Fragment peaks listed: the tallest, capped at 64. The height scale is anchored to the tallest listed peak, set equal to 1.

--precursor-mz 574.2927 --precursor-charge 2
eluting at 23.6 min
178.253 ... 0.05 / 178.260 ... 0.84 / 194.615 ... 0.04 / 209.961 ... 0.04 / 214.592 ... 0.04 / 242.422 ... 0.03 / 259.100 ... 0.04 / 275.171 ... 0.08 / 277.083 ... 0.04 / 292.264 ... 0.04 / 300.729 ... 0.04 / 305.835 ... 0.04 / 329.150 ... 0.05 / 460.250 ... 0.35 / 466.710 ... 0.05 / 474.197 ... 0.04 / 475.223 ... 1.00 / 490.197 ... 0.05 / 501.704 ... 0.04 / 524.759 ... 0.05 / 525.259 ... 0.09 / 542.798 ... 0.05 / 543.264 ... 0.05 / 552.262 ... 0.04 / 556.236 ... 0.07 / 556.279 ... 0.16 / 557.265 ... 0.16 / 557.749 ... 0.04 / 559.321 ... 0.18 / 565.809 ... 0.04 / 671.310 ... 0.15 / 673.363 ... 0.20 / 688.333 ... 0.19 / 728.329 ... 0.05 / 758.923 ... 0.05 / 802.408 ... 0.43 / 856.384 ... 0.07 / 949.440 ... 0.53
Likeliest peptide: VVM(+15.99)ENVGQQK 0.99
Formula: C47H82N14O17S | Calculated monoisotopic mass: 1146.5703 Da | Protein's organism: Homo sapiens | Precursor neutral mass: 1146.571 Da | Stretches of unproven order: G7-Q8, Q9-K10
Peaks accounted for:
178.253 ... 0.05 = ? / 178.260 ... 0.84 = ? / 194.615 ... 0.04 = ? / 209.961 ... 0.04 = ? / 214.592 ... 0.04 = ? / 242.422 ... 0.03 = ? / 259.100 ... 0.04 = ? / 275.171 ... 0.08 = y2 / 277.083 ... 0.04 = internal M(+15.99)E / 292.264 ... 0.04 = ? / 300.729 ... 0.04 = ? / 305.835 ... 0.04 = ? / 329.150 ... 0.05 = ? / 460.250 ... 0.35 = y4 / 466.710 ... 0.05 = y8-17^2+ / 474.197 ... 0.04 = ? / 475.223 ... 1.00 = b4 / 490.197 ... 0.05 = internal VM(+15.99)EN / 501.704 ... 0.04 = ? / 524.759 ... 0.05 = y9^2+ / 525.259 ... 0.09 = ? / 542.798 ... 0.05 = ? / 543.264 ... 0.05 = ? / 552.262 ... 0.04 = ? / 556.236 ... 0.07 = ? / 556.279 ... 0.16 = ? / 557.265 ... 0.16 = ? / 557.749 ... 0.04 = ? / 559.321 ... 0.18 = y5 / 565.809 ... 0.04 = ? / 671.310 ... 0.15 = b6-17 / 673.363 ... 0.20 = y6 / 688.333 ... 0.19 = b6 / 728.329 ... 0.05 = b7-17 / 758.923 ... 0.05 = ? / 802.408 ... 0.43 = y7 / 856.384 ... 0.07 = b8-17 / 949.440 ... 0.53 = y8

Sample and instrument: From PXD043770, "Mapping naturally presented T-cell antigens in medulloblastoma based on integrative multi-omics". Taxon: Homo sapiens. Sample details: material: brain tumor tissue; clinical group: medulloblastoma; extract: HLA class I immunoprecipitation (W6/32). The experiment did not involve protease digestion of the sample. Acquired on Orbitrap Fusion Lumos with CID.